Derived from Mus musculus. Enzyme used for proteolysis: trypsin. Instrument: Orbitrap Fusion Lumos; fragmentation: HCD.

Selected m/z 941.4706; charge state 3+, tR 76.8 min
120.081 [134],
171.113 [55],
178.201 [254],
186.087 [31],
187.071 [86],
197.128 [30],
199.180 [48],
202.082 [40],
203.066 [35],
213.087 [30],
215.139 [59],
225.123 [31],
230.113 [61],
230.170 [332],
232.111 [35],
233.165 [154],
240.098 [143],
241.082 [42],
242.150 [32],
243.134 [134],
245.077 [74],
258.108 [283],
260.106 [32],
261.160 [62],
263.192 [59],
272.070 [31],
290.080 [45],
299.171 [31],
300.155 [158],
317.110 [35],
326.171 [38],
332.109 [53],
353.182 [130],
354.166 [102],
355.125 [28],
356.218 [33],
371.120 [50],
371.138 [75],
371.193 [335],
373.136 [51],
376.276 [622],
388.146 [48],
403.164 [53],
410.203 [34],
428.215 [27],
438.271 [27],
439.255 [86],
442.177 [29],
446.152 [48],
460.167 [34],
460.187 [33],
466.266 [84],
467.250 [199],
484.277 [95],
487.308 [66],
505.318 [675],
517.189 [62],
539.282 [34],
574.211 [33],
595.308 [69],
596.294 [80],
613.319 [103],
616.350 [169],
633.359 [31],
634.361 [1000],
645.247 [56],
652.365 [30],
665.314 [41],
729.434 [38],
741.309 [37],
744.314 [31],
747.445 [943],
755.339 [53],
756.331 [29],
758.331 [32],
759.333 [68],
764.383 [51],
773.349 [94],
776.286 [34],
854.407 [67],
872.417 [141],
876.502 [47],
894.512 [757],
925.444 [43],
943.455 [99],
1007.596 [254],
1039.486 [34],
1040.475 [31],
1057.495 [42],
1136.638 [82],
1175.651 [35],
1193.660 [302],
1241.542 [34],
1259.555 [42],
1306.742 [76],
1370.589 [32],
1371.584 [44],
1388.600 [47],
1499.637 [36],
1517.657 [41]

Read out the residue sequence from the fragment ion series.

In neutral form, the 3+ precursor at m/z 941.4706 has a mass of 2821.390 Da.

Stepping through the y ions from the C-terminus, beginning from water plus a proton (19.018):
y1 376.276: +357.258 = K(+229.16)
y2 505.318: +129.042 = E
y3 634.361: +129.043 = E
y4 747.445: +113.084 = L/I
y5 894.512: +147.067 = F
y6 1007.596: +113.084 = L/I
y7 1136.638: +129.042 = E
y8 1193.660: +57.022 = G
y9 1306.742: +113.082 = L/I
Remaining mass between the last y ion and MH+: 1515.66 = a stretch that the mass alone does not identify

Reading the b ions from the N-terminus, with a proton (1.007) as the start:
b2 258.108: +257.101 = perhaps A + W, or C(+57.02) + P, or E + Q (order unknown)
b3 371.193: +113.085 = L/I
b4 484.277: +113.084 = L/I
b5 613.319: +129.042 = E
b6 773.349: +160.030 = C(+57.02)
b7 872.417: +99.068 = V
b8 943.455: +71.038 = A
b9 1057.495: +114.040 = N
b11 1259.555: +202.060 = perhaps A + M, or D + S (order unknown)
b12 1388.600: +129.045 = E

Across the two ladders, b 1388.600 to the complement of y 1306.742: 128.06 = Q

What the steps support is [257.101 Da]LLEC[Carbamidomethyl]VAN[202.060 Da]EQLGELFLEEK[TMT6plex]; they leave the rest open. Each L may be isoleucine.

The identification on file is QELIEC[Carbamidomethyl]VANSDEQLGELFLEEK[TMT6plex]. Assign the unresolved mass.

257.101: QE, 257.101 by calculation
202.060: SD, 202.059 by calculation
Total: 2821.389 Da calculated, 2821.390 Da from the precursor.

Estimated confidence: very high, 99%
Matched peaks: imm(F) 120.081; int. VA 171.113; int. AN 186.087; int. GE 187.071; int. NS 202.082; int. SD 203.066; int. EL-CO 215.139; int. EL-H2O 225.123; a2 230.113; cleaved tag 230.170; int. C[Carbamidomethyl]V-CO 232.111; int. LF-CO 233.165; b2-H2O 240.098; b2-NH3 241.082; int. QL 242.150; int. EL 243.134; int. DE 245.077; b2 258.108; int. C[Carbamidomethyl]V 260.106; int. LF 261.160; int. EC[Carbamidomethyl]-H2O 272.070; int. EC[Carbamidomethyl] 290.080; int. QLG 299.171; int. LGE 300.155; int. NSD 317.110; int. SDE 332.109; b3-H2O 353.182; b3-NH3 354.166; int. DEQ-H2O 355.125; int. ELI 356.218; b3 371.193; int. DEQ 373.136; y1 376.276; int. ANSD 388.146; int. IEC[Carbamidomethyl] 403.164; int. EQLG 428.215; int. NSDE 446.152; int. SDEQ 460.167; int. EC[Carbamidomethyl]VA 460.187; b4-H2O 466.266; b4-NH3 467.250; b4 484.277; y2-H2O 487.308; y2 505.318; b5-H2O 595.308; b5-NH3 596.294; b5 613.319; y3-H2O 616.350; y3 634.361; y4-H2O 729.434; y4 747.445; b6-H2O 755.339; b6 773.349; b7-H2O 854.407; b7 872.417; y5-H2O 876.502; y5 894.512; b8-H2O 925.444; b8 943.455; y6 1007.596; b9-H2O 1039.486; b9-NH3 1040.475; b9 1057.495; y7 1136.638; y8-H2O 1175.651; y8 1193.660; b11-H2O 1241.542; b11 1259.555; y9 1306.742; b12-H2O 1370.589; b12-NH3 1371.584; b12 1388.600; b13-NH3 1499.637